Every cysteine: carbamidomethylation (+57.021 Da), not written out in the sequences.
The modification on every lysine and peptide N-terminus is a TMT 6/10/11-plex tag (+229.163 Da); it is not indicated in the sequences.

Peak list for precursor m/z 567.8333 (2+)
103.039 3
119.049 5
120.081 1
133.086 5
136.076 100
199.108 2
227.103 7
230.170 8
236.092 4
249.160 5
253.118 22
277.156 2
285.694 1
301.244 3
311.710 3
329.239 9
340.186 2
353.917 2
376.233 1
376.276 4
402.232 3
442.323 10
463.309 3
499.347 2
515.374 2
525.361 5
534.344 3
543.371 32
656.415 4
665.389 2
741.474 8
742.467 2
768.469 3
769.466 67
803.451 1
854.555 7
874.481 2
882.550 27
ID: VLTPELYA
Confidence: 0.95
Elemental formula: C51[13C]4H88N9[15N]O15; Precursor mass error: -1.3 ppm; Bond coverage: 5 of 7; Protein: Creatine kinase B-type (Ckb, Q04447); Protein positions: 33-40; Protein's organism: Mus musculus; Peptide ends: one end was not made by the enzyme; Stretches of unproven order: P4-E5, Y7-A8
Annotation:
y2	253.118
b1	329.239
b2	442.323
b3	543.371
b5	769.466
b6	882.550
b3-H2O	525.361
a1	301.244
a3	515.374
a5	741.474
a6	854.555
internal TP	199.108
internal PE	227.103
internal LY-CO	249.160
internal LY	277.156
internal PEL	340.186
imm(Y)	136.076
whole tag	230.170

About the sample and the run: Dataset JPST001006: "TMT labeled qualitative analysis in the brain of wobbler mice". Organism(s): Mus musculus. The study compares brain proteomes of wobbler mice, a model of amyotrophic lateral sclerosis (ALS), with wild-type littermates. Samples were TMT-labelled, pooled and fractionated at high pH; each run is one fraction of the pooled mixture. Recorded for this sample: material: brain; tmt mix: wobbler and wild type; fraction: 12. Protease used: trypsin. The instrument in this experiment was Q Exactive.